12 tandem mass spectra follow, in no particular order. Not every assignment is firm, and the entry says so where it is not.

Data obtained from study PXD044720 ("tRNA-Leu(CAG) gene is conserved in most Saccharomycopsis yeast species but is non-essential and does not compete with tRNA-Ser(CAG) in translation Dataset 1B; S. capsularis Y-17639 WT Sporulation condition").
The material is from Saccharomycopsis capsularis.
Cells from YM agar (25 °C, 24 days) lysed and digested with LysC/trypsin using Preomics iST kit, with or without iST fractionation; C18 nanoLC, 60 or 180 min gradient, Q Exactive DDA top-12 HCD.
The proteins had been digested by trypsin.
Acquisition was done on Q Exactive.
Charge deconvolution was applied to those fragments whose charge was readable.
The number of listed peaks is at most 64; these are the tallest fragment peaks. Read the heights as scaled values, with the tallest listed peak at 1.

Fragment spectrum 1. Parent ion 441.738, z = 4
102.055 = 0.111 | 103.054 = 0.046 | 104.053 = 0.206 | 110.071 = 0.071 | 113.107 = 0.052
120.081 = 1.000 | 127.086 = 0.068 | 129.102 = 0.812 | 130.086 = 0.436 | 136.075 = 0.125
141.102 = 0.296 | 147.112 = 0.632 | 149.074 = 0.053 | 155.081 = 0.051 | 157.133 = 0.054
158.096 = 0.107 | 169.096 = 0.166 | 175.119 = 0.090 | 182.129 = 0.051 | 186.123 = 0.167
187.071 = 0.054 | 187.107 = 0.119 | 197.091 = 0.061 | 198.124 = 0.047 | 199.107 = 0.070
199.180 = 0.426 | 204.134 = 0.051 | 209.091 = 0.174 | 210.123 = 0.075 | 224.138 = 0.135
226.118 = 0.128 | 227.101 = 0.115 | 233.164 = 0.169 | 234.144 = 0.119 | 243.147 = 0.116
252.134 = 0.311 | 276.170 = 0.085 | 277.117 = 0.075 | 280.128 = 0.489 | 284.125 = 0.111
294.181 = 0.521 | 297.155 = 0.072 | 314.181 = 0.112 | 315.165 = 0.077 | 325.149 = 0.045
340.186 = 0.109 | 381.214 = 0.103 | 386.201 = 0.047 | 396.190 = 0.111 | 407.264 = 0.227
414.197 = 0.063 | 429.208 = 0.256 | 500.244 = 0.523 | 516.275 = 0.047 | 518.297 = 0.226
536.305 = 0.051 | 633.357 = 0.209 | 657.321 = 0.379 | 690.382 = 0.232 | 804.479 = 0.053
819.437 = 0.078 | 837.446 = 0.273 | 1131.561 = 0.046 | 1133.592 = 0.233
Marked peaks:
y1 147.11
y2 294.18
y3 407.26
y3²⁺ 204.13
y4 536.31
y5 633.36
y6 690.38
y7 837.45
b2 243.15
b3 314.18
b4 429.21
b5 500.24
b10 1131.56
y1-H2O 129.10
y1-NH3 130.09
y2-H2O 276.17
y4-H2O 518.30
y7-H2O 819.44
y9-H2O 1133.59
b2-NH3 226.12
b3-NH3 297.16
GP-CO internal 127.09
GP internal 155.08
AD internal 187.07
PE-CO internal 199.11
PE-H2O internal 209.09
PE internal 227.10
GPE internal 284.13
EK[+57.0215] internal 315.17
PEL internal 340.19
KADA internal 386.20
imm. E 102.06
imm. F 120.08
Plausible peptides:
#1 NKADALEK[+57.0215]FGPELFK [70%]

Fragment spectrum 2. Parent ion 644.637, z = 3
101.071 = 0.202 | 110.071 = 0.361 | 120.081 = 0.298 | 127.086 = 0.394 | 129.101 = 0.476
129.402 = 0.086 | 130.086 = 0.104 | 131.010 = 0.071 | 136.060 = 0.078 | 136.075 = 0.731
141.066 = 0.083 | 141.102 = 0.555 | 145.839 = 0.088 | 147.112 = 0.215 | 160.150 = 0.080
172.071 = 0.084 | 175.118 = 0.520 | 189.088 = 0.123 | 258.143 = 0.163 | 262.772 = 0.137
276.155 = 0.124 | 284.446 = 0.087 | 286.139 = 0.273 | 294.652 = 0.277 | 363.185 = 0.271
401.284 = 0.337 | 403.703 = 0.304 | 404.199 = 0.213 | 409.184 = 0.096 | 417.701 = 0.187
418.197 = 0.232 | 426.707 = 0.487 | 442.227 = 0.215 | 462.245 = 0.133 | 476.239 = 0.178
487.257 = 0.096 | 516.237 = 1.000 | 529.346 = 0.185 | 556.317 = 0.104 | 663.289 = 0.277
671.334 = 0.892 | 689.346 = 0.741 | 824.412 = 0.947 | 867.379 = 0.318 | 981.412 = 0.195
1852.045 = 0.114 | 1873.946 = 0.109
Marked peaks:
y1 147.11
y2 276.16
y3 363.19
y6 663.29
y8 867.38
y9 981.41
b4²⁺ 294.65
b5 689.35
b6²⁺ 426.71
b7²⁺ 476.24
y1-H2O 129.10
y1-NH3 130.09
y2-H2O 258.14
b3-H2O 442.23
b4-NH3²⁺ 286.14
b5-H2O 671.33
b6-H2O²⁺ 417.70
b6-NH3²⁺ 418.20
NG internal 172.07
imm. Q 101.07
imm. H 110.07
imm. F 120.08
imm. Y 136.08
Plausible peptides:
#1 K[+57.0215]HHQTYVNGFNDASEK [40%]
#2 KH[+57.0215]HQTYVNGFNDASEK [20%]
#3 KHH[+57.0215]QTYVNGFNDASEK [15%]
Same sequence; the site is what is uncertain.

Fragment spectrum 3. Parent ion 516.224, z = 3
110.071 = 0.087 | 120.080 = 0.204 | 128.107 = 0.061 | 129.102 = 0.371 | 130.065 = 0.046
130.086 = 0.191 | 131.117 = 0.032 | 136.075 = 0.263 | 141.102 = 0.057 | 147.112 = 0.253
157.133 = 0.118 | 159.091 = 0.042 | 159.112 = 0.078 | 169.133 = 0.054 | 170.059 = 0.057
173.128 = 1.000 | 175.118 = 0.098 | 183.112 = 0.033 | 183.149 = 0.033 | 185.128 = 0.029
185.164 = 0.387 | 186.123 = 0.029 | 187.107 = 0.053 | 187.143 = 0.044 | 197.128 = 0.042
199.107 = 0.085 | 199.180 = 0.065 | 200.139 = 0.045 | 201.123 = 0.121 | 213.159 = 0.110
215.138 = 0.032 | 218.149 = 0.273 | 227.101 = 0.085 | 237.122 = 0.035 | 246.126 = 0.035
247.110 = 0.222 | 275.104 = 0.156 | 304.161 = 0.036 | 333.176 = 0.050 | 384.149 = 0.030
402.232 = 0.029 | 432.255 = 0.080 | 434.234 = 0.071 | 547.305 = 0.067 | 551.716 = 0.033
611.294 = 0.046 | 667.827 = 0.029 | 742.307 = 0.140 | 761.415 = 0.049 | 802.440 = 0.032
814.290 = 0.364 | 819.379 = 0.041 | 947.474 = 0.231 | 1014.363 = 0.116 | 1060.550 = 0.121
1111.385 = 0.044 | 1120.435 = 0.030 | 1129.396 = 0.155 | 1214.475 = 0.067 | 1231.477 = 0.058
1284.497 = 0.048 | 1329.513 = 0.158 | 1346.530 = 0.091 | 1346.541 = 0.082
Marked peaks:
y1 147.11
y2 218.15
y3 333.18
y10 1120.44
y12 1346.54
b2 201.12
b7 814.29
b11 1214.48
b12 1329.51
y1-H2O 129.10
y1-NH3 130.09
y2-H2O 200.14
y10-H2O²⁺ 551.72
y11-H2O 1231.48
b2-H2O 183.11
a2 173.13
LT-CO internal 187.14
LT-H2O internal 197.13
PE-CO internal 199.11
LT internal 215.14
PE internal 227.10
imm. F 120.08
Plausible peptides:
#1 SLPESFDLTADDAK with a calcium ion in place of two protons (+37.947 Da); the site is not settled [40%]

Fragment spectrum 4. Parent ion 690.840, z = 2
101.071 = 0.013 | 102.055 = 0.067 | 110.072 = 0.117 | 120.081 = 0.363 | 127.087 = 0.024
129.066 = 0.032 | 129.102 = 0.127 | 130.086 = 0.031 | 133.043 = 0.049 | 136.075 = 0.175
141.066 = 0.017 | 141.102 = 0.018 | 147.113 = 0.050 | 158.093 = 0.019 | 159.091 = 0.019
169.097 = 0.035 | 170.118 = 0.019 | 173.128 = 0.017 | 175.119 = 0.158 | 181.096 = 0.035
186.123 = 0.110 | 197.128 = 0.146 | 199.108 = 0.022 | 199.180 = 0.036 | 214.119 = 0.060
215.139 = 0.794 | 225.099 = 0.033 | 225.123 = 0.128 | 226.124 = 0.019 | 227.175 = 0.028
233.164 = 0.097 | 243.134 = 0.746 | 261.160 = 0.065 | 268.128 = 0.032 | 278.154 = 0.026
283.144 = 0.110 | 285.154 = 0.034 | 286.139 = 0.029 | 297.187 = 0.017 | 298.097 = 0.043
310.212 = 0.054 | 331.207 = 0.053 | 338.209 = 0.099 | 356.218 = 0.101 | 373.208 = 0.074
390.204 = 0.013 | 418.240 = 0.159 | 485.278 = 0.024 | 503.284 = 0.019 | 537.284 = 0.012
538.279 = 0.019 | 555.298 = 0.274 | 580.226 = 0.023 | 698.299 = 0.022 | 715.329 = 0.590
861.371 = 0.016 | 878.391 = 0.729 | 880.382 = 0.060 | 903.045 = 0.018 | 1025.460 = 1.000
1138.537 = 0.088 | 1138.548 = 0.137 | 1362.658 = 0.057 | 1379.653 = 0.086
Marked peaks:
y1 175.12
y3 331.21
y4 418.24
y5 555.30
y5²⁺ 278.15
y6 715.33
y7 878.39
y8 1025.46
y9 1138.55
b2 243.13
b3 356.22
b4 503.28
y1-NH3 158.09
y5-H2O 537.28
y5-NH3 538.28
y6-NH3 698.30
y7-NH3 861.37
b2-H2O 225.12
b3-H2O 338.21
b4-H2O 485.28
a2 215.14
HS internal 225.10
IF-CO internal 233.16
IF internal 261.16
C[+57.0215]H internal 298.10
imm. H 110.07
imm. F 120.08
imm. C(cam) 133.04
imm. Y 136.08
b2-H2O isotope 226.12
Plausible peptides:
#1 E[+14.0157]VIFYC[+57.0215]HSGVR [90%]
Bonds covered: 8 of 10

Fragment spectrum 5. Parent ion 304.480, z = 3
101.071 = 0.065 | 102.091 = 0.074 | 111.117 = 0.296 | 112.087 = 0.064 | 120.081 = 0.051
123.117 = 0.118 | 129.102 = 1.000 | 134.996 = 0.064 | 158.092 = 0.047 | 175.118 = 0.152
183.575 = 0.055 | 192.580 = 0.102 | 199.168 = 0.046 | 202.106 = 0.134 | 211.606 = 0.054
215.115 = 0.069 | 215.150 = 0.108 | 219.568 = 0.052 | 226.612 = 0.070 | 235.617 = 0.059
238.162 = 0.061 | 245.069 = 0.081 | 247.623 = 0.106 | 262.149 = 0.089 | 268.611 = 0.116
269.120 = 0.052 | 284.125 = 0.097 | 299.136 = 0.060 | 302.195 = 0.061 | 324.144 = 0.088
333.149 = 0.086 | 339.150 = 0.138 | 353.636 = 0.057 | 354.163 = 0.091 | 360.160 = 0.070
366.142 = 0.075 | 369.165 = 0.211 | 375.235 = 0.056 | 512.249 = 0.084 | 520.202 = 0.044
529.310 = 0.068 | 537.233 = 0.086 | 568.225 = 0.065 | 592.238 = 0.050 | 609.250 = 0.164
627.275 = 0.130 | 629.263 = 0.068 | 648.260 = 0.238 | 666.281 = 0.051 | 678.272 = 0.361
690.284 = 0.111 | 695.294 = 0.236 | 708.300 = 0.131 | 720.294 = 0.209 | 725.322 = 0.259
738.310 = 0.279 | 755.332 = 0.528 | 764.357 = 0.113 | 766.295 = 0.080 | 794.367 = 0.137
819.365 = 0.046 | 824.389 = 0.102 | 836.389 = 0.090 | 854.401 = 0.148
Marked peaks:
y1 175.12
y2 262.15
y3 375.24
y5 627.28
y6 755.33
y7 854.40
y1-NH3 158.09
y6-NH3 738.31
y6-H2O²⁺ 369.17
y7-H2O 836.39
a2 129.10
imm. Q 101.07
imm. R-NH3 112.09
Plausible peptides:
#1 GVQDVLSR and a calcium ion in place of two protons (+37.947 Da), position not fixed by the fragments [90%]

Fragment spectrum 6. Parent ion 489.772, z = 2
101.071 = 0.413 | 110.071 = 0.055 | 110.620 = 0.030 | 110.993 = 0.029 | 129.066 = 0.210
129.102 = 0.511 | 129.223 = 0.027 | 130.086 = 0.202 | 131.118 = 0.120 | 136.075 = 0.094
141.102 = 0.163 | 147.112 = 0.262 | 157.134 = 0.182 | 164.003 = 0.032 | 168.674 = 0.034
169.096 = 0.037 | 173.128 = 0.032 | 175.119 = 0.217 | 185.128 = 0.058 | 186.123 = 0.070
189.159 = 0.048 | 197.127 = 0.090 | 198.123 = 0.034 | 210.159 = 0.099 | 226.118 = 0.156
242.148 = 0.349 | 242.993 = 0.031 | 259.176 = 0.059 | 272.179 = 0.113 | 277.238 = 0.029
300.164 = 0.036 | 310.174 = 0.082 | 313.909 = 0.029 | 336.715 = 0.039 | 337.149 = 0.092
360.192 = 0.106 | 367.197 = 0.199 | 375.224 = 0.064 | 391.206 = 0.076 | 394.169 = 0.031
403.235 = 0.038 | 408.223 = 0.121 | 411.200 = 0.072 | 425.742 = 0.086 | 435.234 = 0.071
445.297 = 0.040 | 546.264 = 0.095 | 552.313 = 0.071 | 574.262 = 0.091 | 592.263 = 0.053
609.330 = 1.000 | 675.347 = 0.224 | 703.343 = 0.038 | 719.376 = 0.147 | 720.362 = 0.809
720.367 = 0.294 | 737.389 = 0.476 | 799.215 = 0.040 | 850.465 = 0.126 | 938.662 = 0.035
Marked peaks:
y1 147.11
y2 310.17
y3 367.20
y4 552.31
y5 609.33
y6 737.39
y7 850.47
y7²⁺ 425.74
b2 129.07
b3 242.15
y1-H2O 129.10
y1-NH3 130.09
y6-NH3 720.37
a2 101.07
AI-CO internal 157.13
AI internal 185.13
GK[+57.0215]G internal 300.16
imm. Y 136.08
Plausible peptides:
#1 GAIQGK[+57.0215]GYK [90%]
Bonds covered: 7 of 8

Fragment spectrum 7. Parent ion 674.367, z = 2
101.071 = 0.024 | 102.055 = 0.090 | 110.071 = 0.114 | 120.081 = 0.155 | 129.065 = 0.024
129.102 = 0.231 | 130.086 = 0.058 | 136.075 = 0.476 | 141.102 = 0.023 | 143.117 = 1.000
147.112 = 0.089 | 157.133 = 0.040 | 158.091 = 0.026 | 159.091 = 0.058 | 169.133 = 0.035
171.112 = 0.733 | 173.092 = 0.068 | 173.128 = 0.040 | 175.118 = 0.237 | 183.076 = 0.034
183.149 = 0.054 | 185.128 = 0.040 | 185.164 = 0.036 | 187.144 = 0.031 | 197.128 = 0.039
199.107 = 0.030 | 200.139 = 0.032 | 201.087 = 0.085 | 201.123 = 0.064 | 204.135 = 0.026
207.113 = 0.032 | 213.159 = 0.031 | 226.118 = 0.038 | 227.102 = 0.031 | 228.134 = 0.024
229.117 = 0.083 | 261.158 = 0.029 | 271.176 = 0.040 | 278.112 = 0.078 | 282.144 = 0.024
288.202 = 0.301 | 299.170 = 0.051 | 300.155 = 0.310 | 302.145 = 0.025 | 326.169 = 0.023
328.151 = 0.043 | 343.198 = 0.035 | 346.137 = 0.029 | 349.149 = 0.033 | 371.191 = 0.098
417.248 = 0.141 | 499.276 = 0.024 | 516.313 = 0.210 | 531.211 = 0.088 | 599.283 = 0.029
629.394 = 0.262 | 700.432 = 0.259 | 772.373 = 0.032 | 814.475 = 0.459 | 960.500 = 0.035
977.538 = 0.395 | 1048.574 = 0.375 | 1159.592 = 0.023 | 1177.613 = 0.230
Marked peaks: nothing assigned
Plausible peptides: unknown

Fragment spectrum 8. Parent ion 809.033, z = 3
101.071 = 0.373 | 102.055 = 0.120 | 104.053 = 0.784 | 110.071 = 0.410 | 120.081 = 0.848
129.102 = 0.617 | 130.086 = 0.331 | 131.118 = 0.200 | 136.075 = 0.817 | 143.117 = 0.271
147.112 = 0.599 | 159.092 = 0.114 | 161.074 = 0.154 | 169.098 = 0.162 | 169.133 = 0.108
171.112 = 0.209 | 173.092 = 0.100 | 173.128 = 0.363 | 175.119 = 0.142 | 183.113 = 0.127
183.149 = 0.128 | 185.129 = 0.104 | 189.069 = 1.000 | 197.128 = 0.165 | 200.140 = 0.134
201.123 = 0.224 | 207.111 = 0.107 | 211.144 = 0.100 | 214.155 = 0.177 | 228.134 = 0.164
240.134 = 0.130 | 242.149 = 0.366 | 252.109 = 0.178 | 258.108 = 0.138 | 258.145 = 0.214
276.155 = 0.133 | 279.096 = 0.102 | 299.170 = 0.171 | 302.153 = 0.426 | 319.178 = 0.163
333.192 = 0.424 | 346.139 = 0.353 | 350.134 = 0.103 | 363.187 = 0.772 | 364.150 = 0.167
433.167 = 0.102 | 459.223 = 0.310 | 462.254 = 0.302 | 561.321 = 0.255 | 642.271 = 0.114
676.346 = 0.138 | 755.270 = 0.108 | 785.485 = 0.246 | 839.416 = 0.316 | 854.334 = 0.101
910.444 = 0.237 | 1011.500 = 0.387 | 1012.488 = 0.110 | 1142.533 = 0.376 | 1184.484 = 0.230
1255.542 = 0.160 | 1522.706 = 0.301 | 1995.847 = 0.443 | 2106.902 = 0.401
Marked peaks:
y1 147.11
y2 276.16
y3 363.19
y4 462.25
y5 561.32
y6 676.35
y7 839.42
y8 910.44
y9 1011.50
y10 1142.53
y17 1995.85
b2 189.07
b3 302.15
b10 1184.48
b11²⁺ 642.27
y1-H2O 129.10
y1-NH3 130.09
y2-H2O 258.15
y3-H2O²⁺ 173.09
y18-NH3 2106.90
a2 161.07
GL-CO internal 143.12
GL internal 171.11
LQ-CO internal 214.16
LQ internal 242.15
HN internal 252.11
QE internal 258.11
YD internal 279.10
GLQ internal 299.17
AYD internal 350.13
imm. Q 101.07
imm. E 102.06
imm. M 104.05
imm. H 110.07
imm. Y 136.08
Plausible peptides:
#1 MGLQEC[+57.0215]VN[+0.9840]HNVMTAYDVVSEK [45%]
#2 MGLQEC[+57.0215]VNHN[+0.9840]VMTAYDVVSEK [35%]
#3 MGLQ[+0.9840]EC[+57.0215]VNHNVMTAYDVVSEK [15%]
Same sequence; the site is what is uncertain.

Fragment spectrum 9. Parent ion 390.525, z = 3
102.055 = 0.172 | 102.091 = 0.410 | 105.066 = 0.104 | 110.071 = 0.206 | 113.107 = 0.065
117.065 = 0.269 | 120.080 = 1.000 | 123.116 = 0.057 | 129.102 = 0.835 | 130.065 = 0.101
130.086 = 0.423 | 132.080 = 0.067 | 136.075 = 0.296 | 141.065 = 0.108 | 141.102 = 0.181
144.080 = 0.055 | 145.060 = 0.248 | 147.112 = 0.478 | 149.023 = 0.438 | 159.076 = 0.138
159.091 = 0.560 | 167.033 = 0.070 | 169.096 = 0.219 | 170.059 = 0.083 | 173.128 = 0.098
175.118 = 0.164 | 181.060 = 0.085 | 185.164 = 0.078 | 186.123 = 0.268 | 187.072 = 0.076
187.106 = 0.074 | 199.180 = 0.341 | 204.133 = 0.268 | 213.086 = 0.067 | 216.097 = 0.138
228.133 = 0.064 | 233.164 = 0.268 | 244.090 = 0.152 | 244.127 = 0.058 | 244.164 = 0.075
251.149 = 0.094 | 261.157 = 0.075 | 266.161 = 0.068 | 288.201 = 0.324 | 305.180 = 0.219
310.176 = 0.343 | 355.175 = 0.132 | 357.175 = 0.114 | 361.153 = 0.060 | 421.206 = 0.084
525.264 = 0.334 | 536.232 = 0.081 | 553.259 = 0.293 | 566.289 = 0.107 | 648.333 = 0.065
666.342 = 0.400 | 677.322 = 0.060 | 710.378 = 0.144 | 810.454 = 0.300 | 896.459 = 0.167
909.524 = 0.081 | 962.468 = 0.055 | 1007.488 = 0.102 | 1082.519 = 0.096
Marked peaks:
y1 147.11
y2 204.13
y3 305.18
y5 525.26
y6 710.38
y7 896.46
y9 1082.52
b2 145.06
y1-H2O 129.10
y1-NH3 130.09
y2-H2O 186.12
y2-NH3 187.11
y8-H2O 1007.49
a2 117.07
imm. E 102.06
imm. Y 136.08
imm. W 159.09
Plausible peptides:
#1 SGEWK[+57.0215]GYTGK [75%]

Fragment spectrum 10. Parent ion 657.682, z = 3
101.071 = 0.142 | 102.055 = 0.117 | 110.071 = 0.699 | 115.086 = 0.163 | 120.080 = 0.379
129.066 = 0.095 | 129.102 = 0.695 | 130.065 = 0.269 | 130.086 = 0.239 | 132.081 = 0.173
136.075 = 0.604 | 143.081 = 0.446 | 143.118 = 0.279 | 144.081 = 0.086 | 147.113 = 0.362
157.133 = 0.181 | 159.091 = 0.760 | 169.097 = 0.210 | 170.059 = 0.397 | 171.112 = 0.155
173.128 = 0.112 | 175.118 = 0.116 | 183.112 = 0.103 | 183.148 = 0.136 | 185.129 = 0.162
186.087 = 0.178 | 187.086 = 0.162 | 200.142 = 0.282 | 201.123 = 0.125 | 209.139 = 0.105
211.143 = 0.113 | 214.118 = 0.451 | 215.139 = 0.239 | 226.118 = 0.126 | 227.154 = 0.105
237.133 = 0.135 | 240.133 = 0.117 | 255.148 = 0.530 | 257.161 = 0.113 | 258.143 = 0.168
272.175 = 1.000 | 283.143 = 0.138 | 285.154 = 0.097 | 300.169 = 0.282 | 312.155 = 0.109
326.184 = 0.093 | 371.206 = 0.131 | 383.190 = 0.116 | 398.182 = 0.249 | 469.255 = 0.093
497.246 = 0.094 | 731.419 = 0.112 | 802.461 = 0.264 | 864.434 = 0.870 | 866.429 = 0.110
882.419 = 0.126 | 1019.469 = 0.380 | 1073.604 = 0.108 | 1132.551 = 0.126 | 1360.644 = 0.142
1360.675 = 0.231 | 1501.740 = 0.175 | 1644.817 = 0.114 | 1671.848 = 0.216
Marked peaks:
y1 147.11
y7 882.42
y8 1019.47
y9 1132.55
y13 1501.74
y15 1671.85
b2 300.17
b3 371.21
y1-H2O 129.10
y1-NH3 130.09
y2-H2O 258.14
y2-NH3²⁺ 130.07
a2 272.18
VGQ internal 285.15
imm. Q 101.07
imm. E 102.06
imm. H 110.07
imm. Y 136.08
imm. W 159.09
Plausible peptides:
#1 WLAVGQALLHE[+14.0157]NYSVEK [35%]

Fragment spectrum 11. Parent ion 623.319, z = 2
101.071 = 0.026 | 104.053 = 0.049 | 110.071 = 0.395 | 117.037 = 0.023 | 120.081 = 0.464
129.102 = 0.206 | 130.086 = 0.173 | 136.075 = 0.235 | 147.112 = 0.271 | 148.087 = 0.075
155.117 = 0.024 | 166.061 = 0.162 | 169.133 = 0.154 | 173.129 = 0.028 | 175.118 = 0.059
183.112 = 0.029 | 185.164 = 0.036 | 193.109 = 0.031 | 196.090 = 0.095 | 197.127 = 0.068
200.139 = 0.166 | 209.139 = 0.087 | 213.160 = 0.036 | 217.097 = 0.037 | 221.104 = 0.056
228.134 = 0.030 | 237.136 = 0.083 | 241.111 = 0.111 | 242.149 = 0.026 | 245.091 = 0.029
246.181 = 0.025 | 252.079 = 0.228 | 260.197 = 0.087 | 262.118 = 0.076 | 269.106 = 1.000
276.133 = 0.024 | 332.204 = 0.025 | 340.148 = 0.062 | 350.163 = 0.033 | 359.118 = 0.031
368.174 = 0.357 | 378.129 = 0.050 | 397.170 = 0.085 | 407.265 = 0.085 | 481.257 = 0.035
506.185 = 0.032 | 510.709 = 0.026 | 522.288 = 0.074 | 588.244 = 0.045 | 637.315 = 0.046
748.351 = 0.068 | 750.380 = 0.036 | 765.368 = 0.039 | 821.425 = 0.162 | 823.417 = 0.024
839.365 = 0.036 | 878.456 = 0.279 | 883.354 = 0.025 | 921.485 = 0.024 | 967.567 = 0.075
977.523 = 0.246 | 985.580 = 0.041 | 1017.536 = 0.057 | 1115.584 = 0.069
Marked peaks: nothing assigned
Plausible peptides: unassigned

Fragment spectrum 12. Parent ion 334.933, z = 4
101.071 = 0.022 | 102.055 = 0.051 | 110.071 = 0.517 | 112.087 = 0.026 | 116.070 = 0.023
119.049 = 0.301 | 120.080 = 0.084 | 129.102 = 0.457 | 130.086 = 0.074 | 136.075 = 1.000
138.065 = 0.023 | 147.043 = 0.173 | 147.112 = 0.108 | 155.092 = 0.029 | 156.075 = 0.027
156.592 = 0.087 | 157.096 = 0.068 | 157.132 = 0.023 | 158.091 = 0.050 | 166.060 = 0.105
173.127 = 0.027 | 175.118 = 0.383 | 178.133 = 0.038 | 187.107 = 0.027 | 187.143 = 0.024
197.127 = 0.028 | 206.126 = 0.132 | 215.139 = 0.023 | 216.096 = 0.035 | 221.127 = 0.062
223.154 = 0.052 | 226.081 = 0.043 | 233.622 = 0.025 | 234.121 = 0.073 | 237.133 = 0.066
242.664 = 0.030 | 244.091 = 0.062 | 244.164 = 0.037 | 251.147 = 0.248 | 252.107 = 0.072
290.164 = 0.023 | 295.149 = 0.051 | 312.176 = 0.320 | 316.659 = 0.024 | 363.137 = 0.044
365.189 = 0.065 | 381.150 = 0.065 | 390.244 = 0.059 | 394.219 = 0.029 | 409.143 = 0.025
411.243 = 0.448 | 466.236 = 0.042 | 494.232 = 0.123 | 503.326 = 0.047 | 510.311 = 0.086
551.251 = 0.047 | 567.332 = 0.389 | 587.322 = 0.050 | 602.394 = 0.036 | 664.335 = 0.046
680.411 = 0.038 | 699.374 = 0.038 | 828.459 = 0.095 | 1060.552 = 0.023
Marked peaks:
y1 175.12
y2 312.18
y2²⁺ 156.59
y3 411.24
y3²⁺ 206.13
y4 510.31
y5 567.33
y9 1060.55
y10²⁺ 587.32
y1-NH3 158.09
y2-NH3 295.15
y3-NH3 394.22
VG-CO internal 129.10
VG internal 157.10
LH-CO internal 223.15
VH internal 237.13
LH internal 251.15
HN internal 252.11
LHN internal 365.19
HNE[+14.0157]V internal 494.23
imm. H 110.07
imm. R-NH3 112.09
imm. Y 136.08
Plausible peptides:
#1 YLHNE[+14.0157]VGVVHR [75%]